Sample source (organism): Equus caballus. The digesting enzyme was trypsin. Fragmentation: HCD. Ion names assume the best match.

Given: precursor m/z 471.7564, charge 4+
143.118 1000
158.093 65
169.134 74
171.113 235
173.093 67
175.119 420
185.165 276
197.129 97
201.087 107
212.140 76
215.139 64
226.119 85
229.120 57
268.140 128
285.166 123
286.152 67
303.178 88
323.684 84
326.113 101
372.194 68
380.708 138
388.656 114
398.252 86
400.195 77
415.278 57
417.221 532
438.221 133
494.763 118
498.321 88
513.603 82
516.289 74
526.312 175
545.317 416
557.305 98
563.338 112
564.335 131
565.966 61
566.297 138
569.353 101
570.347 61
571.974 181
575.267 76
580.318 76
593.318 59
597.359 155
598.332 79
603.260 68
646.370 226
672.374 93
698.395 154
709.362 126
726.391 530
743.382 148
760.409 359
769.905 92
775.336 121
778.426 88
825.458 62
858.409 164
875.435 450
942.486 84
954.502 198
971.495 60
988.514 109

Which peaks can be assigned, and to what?
y1	175.119
y2	303.178
y3	417.221
y4	545.317
y5	646.370
y5^2+	323.684
y6	760.409
y6^2+	380.708
y7	875.435
y7^2+	438.221
y8	988.514
y8^2+	494.763
y14^3+	571.974
b2	171.113
y1-NH3	158.093
y2-H2O	285.166
y2-NH3	286.152
y3-NH3	400.195
y6-NH3	743.382
y6-NH3^2+	372.194
y7-NH3	858.409
y8-NH3	971.495
a2	143.118
int. AE-CO	173.093
int. AE	201.087
int. ID	229.120
int. QRL	398.252
int. QRLQ	526.312

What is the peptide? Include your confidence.
AVQRLQAEIDNTKNQR, 0.99

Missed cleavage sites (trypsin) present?
Uncut after R4 and K13; total 2.

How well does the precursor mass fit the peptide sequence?
That is an error of -0.4 ppm, since the calculated m/z is 471.7566.